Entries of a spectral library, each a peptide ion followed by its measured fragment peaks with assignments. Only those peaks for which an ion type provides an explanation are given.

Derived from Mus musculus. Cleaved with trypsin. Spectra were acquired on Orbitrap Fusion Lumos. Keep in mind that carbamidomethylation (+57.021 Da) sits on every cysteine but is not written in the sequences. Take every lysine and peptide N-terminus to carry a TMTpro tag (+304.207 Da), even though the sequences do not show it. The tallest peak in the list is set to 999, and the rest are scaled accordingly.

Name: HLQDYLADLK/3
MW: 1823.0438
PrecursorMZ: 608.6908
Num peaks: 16
101.072 99 immonium Q
110.072 417 immonium H
136.076 260 immonium Y
221.642 161 b1²⁺
244.094 103 int(QD)
305.216 256 tag ion
342.215 145 b3²⁺
399.727 999 b4²⁺
414.280 87 a1
442.273 460 b1
451.321 540 y1
555.363 260 b2
564.413 160 y2
679.435 184 y3
750.473 215 y4
798.431 140 b4
Probability: 99%

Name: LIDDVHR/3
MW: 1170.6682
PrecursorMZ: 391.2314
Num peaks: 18
110.072 432 immonium H
156.594 126 y2²⁺
158.095 91 y1-NH3
175.120 481 y1
206.128 83 y3²⁺
237.135 72 int(VH)
294.170 43 y2-H2O
295.155 103 y2-NH3
305.216 434 tag ion
312.178 293 y2
394.221 62 y3-NH3
411.248 322 y3
418.301 999 b1
526.274 183 y4
531.382 52 b2
641.302 361 y5
646.410 96 b3
761.440 89 b4
Probability: 99%

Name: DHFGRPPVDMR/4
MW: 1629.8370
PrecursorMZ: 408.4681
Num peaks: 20
104.054 49 immonium M
110.072 999 immonium H
112.088 82 immonium R-NH3
120.081 349 immonium F
158.094 70 y1-NH3
175.120 256 y1
279.155 71 b2²⁺
289.133 64 y2-NH3
305.216 73 tag ion
306.161 714 y2
357.686 90 y6²⁺
361.201 91 int(FGR)
420.244 494 b1
450.740 109 b5-NH3²⁺
464.247 101 y8²⁺
529.310 52 a2
537.780 114 y9²⁺
557.299 138 b2
617.306 98 y5
714.367 214 y6
Probability: 99%

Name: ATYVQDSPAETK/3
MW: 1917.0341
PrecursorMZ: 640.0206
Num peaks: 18
101.072 236 immonium Q
136.076 385 immonium Y
141.103 330 int(PA-CO)
169.099 398 int(PA)
244.094 249 int(QD)
305.215 278 tag ion
376.252 318 b1
451.323 999 y1
477.303 635 b2
552.372 717 y2
612.370 311 a3
622.354 285 b3-H2O
681.418 577 y3
739.438 920 b4
752.453 572 y4
849.500 359 y5
982.515 211 b6
1051.559 252 y7
Probability: 99%